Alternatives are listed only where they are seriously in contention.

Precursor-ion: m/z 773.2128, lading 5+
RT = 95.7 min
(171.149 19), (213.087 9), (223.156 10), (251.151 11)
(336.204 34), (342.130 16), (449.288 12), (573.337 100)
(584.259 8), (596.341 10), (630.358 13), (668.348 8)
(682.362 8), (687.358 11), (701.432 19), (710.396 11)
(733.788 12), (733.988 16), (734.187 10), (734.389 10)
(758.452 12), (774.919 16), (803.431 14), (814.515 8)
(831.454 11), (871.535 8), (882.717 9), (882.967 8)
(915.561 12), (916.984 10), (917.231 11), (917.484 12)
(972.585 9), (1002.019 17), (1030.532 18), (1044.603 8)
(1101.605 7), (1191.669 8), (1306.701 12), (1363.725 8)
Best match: not identified

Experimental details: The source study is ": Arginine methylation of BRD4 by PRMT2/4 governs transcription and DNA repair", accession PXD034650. Species of origin: Homo sapiens. Experimental condition: strain: HEK293T; material: Myc-BRD4 immunoprecipitate gel band; genotype: overexpression of Myc-BRD4. The digesting enzyme was trypsin. Data were collected with HCD fragmentation on Orbitrap Fusion Lumos.